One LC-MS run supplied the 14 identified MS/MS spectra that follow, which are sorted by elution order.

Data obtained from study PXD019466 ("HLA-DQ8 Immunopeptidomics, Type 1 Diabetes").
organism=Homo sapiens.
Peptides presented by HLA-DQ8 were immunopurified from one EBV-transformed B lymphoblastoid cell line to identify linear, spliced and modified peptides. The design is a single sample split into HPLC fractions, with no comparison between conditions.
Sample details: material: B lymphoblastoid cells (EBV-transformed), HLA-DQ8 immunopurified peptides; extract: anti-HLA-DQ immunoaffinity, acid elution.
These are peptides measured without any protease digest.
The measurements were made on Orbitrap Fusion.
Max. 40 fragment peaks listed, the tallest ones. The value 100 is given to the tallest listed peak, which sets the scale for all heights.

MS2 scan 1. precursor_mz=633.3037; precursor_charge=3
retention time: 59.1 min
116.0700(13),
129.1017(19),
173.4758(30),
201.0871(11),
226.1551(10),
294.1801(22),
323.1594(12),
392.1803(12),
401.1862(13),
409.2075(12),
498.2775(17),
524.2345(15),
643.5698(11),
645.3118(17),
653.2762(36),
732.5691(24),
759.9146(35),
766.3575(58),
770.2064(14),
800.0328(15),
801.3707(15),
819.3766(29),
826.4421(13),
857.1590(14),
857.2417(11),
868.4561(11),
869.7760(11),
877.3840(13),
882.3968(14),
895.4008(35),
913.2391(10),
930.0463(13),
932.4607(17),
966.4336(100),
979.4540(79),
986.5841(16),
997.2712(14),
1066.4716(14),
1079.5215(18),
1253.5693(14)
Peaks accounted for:
* 966.4336 = y8
* 766.3575 = y6
* 653.2762 = y5
* 895.4008 = y7
* 819.3766 = b8
* 294.1801 = y2
* 129.1017 = y1-H2O
* 1079.5215 = y9
* 498.2775 = b5
* 645.3118 = b6
* 932.4607 = b9
* 524.2345 = y4
* 801.3707 = b8-H2O
* 877.3840 = y7-H2O
* 401.1862 = b8-H2O^2+
* 392.1803 = y3-NH3
* 323.1594 = b6^2+
* 409.2075 = y3
* 868.4561 = b9-CH4SO
* 201.0871 = internal AE
Top candidate: GRGQVM[+15.9949]SSLAELEDDFK
Confidence: firm, 99%
Close rivals: nothing close
Modified residues: oxidation on M6
Intensity explained: 56%
Source protein: Interleukin-32 (IL32, P24001)
Precursor neutral mass: 1896.889 Da

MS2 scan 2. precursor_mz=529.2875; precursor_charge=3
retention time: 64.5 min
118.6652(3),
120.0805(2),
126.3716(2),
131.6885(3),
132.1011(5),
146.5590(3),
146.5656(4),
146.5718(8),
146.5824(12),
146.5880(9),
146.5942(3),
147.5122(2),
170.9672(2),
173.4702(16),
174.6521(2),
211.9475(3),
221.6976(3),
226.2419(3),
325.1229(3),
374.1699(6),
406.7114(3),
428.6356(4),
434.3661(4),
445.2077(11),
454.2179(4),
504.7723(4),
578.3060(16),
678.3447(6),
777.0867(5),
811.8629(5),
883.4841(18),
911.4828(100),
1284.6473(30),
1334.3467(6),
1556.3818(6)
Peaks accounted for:
* 911.4828 = b9
* 1284.6473 = b12
* 883.4841 = a9
* 578.3060 = b11^2+
* 445.2077 = internal PFEA
* 678.3447 = b13^2+
* 374.1699 = internal PFE
* 132.1011 = y1
* 504.7723 = b10^2+
* 406.7114 = b8^2+
* 120.0805 = F immonium
Top candidate: GFRLHGSGVPFEAVI
Confidence: firm, 99%
Close rivals: nothing close
Modified residues: none
Intensity explained: 63%
Source protein: Calsyntenin-3 (CLSTN3, Q9BQT9)
Precursor neutral mass: 1584.841 Da

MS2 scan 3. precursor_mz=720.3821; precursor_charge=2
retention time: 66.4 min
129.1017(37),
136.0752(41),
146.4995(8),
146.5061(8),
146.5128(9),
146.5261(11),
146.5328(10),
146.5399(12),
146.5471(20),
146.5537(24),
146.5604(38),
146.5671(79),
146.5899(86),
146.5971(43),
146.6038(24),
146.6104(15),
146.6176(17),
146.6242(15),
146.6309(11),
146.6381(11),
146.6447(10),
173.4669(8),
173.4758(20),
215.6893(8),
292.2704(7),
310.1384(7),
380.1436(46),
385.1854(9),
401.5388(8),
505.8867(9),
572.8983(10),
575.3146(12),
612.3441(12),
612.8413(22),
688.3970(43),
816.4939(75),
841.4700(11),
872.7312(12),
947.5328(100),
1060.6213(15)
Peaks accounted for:
* 947.5328 = y8
* 816.4939 = y7
* 380.1436 = b3
* 688.3970 = y6
* 136.0752 = Y immonium
* 1060.6213 = y9
* 612.3441 = y10^2+
* 575.3146 = y5
Top candidate: TDYLMKILTERG
Confidence: firm, 99%
Close rivals: nothing close
Modified residues: none
Intensity explained: 36%
Precursor neutral mass: 1438.750 Da

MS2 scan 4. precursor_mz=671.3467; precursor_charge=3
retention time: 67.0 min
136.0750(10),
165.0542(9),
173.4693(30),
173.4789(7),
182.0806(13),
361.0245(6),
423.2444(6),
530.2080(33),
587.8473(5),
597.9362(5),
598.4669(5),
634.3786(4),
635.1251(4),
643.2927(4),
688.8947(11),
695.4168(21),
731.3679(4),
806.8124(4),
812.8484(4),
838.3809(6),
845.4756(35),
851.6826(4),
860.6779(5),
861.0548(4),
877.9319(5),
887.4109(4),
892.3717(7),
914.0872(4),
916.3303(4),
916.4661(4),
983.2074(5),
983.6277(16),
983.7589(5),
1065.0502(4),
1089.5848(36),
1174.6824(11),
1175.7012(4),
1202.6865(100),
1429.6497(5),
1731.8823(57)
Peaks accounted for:
* 1202.6865 = b9
* 1731.8823 = b14
* 1089.5848 = b8
* 845.4756 = b6
* 530.2080 = internal PSTED
* 182.0806 = y1
* 1174.6824 = a9
* 136.0750 = Y immonium
* 423.2444 = b6^2+
Top candidate: RKFHYLPFLPSTEDVY
Confidence: good, 90%
Close rivals: nothing close
Modified residues: none
Intensity explained: 59%
Source protein: HLA class II histocompatibility antigen, DR alpha chain (HLA-DRA, P01903)
Precursor neutral mass: 2011.018 Da

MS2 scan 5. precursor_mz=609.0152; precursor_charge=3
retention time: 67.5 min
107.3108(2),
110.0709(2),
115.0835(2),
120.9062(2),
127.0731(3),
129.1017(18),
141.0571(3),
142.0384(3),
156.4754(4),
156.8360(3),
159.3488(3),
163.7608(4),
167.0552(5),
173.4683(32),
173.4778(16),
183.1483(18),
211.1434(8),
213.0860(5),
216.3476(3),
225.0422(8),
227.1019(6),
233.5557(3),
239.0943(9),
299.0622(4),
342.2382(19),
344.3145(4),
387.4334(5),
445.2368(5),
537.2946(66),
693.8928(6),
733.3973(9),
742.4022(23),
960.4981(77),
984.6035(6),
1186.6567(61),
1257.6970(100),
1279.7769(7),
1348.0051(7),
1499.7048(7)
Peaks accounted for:
* 1257.6970 = b11
* 960.4981 = b8
* 537.2946 = b9^2+
* 1186.6567 = b10
* 742.4022 = b13^2+
* 342.2382 = y3
* 183.1483 = internal PL-CO
* 733.3973 = b13-H2O^2+
* 211.1434 = internal PL
* 227.1019 = internal PE
* 445.2368 = b7^2+
* 110.0709 = H immonium
Top candidate: HPRQEQIALLAPEPLL
Confidence: good, 90%
Close rivals: nothing close
Modified residues: none
Intensity explained: 69%
Source protein: Endoplasmic reticulum aminopeptidase 1 (ERAP1, Q9NZ08)
Precursor neutral mass: 1824.024 Da

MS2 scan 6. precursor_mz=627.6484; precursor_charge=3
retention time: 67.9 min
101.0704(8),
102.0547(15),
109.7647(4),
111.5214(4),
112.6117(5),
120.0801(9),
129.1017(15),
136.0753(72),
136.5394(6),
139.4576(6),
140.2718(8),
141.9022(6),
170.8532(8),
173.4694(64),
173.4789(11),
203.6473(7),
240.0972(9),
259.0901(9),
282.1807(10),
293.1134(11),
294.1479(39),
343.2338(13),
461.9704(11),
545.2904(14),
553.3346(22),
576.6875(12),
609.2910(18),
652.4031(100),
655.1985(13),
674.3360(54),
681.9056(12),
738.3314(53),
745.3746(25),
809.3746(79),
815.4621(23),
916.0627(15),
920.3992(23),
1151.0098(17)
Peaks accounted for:
* 652.4031 = b7
* 809.3746 = y7
* 136.0753 = Y immonium
* 674.3360 = y6-CH4SO
* 738.3314 = y6
* 294.1479 = y2
* 745.3746 = y7-CH4SO
* 920.3992 = y8-NH3
* 815.4621 = b8
* 553.3346 = internal PAISLA
* 609.2910 = y5
* 102.0547 = E immonium
* 129.1017 = y1-H2O
* 545.2904 = y5-CH4SO
* 343.2338 = y3-CH4SO
* 293.1134 = internal YE
* 282.1807 = internal PAI
* 101.0704 = Q immonium
Top candidate: VPAISLAYEQAESDIM[+15.9949]K
Confidence: good, 90%
Close rivals: nothing close
Modified residues: oxidation on M16
Intensity explained: 72%
Source protein: Sodium/potassium-transporting ATPase subunit alpha-1 (ATP1A1, P05023)
Precursor neutral mass: 1879.923 Da

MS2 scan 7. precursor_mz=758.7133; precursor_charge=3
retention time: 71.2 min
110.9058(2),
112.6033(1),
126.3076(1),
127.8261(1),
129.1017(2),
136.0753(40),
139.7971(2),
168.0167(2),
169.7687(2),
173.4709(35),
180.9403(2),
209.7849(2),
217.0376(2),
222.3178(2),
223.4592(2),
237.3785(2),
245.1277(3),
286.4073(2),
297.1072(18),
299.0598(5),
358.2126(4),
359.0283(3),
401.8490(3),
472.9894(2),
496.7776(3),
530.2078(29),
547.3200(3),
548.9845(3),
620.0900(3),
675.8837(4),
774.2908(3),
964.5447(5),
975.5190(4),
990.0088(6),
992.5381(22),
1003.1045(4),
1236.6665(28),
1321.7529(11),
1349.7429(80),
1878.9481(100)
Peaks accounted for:
* 1878.9481 = b15
* 1349.7429 = b10
* 136.0753 = Y immonium
* 530.2078 = internal PSTED
* 1236.6665 = b9
* 992.5381 = b7
* 297.1072 = y2
* 1321.7529 = a10
* 964.5447 = a7
* 358.2126 = internal LPF
* 975.5190 = b7-NH3
* 245.1277 = internal PF
* 496.7776 = b7^2+
Top candidate: FRKFHYLPFLPSTEDVYD
Confidence: good, 90%
Close rivals: nothing close
Modified residues: none
Intensity explained: 77%
Source protein: HLA class II histocompatibility antigen, DR alpha chain (HLA-DRA, P01903)
Precursor neutral mass: 2273.118 Da

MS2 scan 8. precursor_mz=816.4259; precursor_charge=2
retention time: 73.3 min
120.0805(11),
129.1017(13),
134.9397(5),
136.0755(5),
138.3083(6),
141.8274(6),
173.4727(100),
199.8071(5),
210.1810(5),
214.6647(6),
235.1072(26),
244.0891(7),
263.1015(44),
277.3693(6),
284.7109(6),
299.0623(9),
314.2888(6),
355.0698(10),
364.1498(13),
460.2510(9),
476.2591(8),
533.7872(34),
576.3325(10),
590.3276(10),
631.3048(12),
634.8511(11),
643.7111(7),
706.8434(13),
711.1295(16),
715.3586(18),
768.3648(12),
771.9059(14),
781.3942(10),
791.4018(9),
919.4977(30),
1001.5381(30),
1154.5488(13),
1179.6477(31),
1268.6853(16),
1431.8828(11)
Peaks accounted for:
* 263.1015 = b2
* 1001.5381 = y9
* 235.1072 = a2
* 715.3586 = b13^2+
* 1268.6853 = y12
* 771.9059 = b14^2+
* 706.8434 = b13-NH3^2+
* 1154.5488 = b11
* 364.1498 = b3
* 631.3048 = b6
* 768.3648 = b7
* 634.8511 = y12^2+
* 120.0805 = F immonium
* 476.2591 = internal PAVHA
Top candidate: DFTPAVHASLDKFLA
Confidence: firm, 99%
Close rivals: nothing close
Modified residues: none
Intensity explained: 39%
Source protein: Hemoglobin subunit alpha (HBA, P01966)
Precursor neutral mass: 1630.837 Da

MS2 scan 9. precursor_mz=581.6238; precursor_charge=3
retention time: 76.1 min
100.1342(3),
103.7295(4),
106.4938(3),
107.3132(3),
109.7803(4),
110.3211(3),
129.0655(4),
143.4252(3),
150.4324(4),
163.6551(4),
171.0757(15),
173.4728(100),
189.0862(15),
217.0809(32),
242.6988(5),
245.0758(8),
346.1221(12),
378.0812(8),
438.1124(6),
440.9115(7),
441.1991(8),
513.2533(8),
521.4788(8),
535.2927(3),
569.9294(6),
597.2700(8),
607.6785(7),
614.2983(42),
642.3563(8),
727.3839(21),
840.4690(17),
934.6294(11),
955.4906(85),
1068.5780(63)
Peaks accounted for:
* 955.4906 = y8
* 1068.5780 = y9
* 614.2983 = y5
* 217.0809 = b2
* 727.3839 = y6
* 840.4690 = y7
* 189.0862 = a2
* 346.1221 = b3
* 513.2533 = y4
* 245.0758 = internal DE
* 597.2700 = y5-NH3
Top candidate: TDEDTIIDIITHRSN
Confidence: firm, 99%
Close rivals: nothing close
Modified residues: none
Intensity explained: 58%
Source protein: Annexin A6 (ANXA6, P08133)
Precursor neutral mass: 1741.850 Da

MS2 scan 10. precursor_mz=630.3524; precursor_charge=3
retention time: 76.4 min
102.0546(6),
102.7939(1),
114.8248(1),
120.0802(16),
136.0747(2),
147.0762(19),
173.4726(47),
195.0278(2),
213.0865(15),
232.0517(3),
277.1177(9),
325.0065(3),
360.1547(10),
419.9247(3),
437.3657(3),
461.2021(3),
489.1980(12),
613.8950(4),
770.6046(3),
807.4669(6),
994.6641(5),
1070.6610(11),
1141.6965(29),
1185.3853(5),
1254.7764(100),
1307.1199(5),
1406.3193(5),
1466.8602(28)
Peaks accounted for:
* 1254.7764 = b11
* 1141.6965 = b10
* 1466.8602 = b13
* 147.0762 = y2
* 120.0802 = F immonium
* 213.0865 = internal PD
* 489.1980 = internal PDFE
* 1070.6610 = b9
* 360.1547 = internal PDF
* 277.1177 = internal FE
* 102.0546 = E immonium
* 807.4669 = b14^2+
* 136.0747 = Y immonium
Top candidate: YPLKKLDLVAIPDFEAG
Confidence: good, 90%
Close rivals: nothing close
Modified residues: none
Intensity explained: 74%
Source protein: Leucyl-cystinyl aminopeptidase (LNPEP, Q9UIQ6)
Precursor neutral mass: 1888.035 Da

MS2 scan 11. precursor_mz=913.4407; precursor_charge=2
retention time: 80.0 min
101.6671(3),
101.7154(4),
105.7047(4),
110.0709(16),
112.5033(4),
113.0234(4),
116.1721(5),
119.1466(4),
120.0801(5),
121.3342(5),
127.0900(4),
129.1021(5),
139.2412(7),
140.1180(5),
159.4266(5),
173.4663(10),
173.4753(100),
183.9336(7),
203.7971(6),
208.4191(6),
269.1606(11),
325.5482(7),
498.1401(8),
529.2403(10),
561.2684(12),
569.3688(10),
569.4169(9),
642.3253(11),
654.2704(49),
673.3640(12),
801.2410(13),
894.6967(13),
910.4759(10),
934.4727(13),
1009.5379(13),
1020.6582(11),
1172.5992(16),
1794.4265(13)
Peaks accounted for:
* 654.2704 = b6
* 110.0709 = H immonium
* 1172.5992 = y9
* 1009.5379 = y8
* 561.2684 = y4
* 269.1606 = y2
* 642.3253 = y5-H2O
* 910.4759 = y7
* 529.2403 = internal HVYE
Top candidate: [-17.0265]-QPSTQEYVLHVYEHL
Confidence: good, 90%
Close rivals: nothing close
Modified residues: cyclisation to pyroglutamate on the N-terminus
Intensity explained: 33%
Source protein: SLAM family member 7 (SLAMF7, Q9NQ25)
Precursor neutral mass: 1824.867 Da

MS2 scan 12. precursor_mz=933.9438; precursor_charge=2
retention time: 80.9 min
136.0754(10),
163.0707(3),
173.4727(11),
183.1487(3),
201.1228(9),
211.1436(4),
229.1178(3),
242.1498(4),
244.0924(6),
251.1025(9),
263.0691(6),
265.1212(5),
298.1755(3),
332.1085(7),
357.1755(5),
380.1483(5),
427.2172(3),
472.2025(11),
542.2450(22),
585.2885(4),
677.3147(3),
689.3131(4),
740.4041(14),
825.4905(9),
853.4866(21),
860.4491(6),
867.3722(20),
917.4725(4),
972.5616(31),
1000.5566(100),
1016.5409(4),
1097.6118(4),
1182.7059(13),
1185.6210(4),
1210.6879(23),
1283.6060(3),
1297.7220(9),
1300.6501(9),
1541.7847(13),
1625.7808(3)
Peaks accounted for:
* 472.2025 = b4
* 201.1228 = a2
* 860.4491 = b7
* 265.1212 = y2
* 380.1483 = y3
* 357.1755 = b3
* 917.4725 = b8
* 585.2885 = b5
* 1016.5409 = b9
* 229.1178 = b2
Top candidate: DIQDLKFGVEQDVDM[+15.9949]V
Confidence: good, 90%
Close rivals: nothing close
Modified residues: oxidation on M15
Intensity explained: 13%
Source protein: Pyruvate kinase PKM (PKM, P14618)
Precursor neutral mass: 1865.873 Da

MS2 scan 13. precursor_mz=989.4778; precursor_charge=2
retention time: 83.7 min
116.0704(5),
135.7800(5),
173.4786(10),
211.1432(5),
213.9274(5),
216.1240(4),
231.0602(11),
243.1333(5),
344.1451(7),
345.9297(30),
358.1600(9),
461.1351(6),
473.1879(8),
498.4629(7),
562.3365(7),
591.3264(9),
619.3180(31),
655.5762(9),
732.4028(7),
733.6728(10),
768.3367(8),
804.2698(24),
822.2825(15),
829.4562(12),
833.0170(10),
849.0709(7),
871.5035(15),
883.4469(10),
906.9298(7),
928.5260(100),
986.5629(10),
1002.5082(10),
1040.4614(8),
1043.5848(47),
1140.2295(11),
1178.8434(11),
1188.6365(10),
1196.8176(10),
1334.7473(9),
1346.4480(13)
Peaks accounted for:
* 1043.5848 = y10
* 804.2698 = b7-H2O
* 822.2825 = b7
* 871.5035 = y8-H2O
* 231.0602 = b2
* 986.5629 = y9
* 358.1600 = internal DLE
* 768.3367 = b14-H2O^2+
* 473.1879 = b4
* 562.3365 = y5
* 344.1451 = b3
* 116.0704 = y1
Top candidate: DDLEDSM[+15.9949]IGPEVVHPLVP
Confidence: good, 90%
Close rivals: nothing close
Modified residues: oxidation on M7
Intensity explained: 31%
Source protein: Syndecan-4 (SDC4, P31431)
Precursor neutral mass: 1976.941 Da

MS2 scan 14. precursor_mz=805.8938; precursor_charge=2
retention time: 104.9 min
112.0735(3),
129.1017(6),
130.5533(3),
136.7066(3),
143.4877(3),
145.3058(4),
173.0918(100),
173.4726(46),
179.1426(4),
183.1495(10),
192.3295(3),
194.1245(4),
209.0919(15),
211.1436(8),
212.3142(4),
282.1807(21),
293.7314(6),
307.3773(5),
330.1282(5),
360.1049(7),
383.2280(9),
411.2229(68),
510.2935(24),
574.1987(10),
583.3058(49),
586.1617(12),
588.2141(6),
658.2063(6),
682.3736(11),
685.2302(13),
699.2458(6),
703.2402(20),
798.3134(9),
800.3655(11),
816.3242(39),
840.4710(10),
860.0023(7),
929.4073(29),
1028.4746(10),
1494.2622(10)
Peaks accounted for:
* 173.0918 = y2
* 411.2229 = internal PLAE
* 583.3058 = y6
* 816.3242 = b7
* 929.4073 = b8
* 282.1807 = internal PLA
* 703.2402 = b6
* 685.2302 = b6-H2O
* 586.1617 = b5-H2O
* 682.3736 = y7
* 1028.4746 = b9
* 183.1495 = internal PL-CO
* 798.3134 = b7-H2O
* 211.1436 = internal PL
* 360.1049 = internal DED
* 330.1282 = internal DDV
Top candidate: EDEDDVLLVPLAEPG
Confidence: good, 90%
Close rivals: nothing close
Modified residues: none
Intensity explained: 66%
Source protein: Low-density lipoprotein receptor-related protein 10 (LRP10, Q7Z4F1)
Precursor neutral mass: 1609.773 Da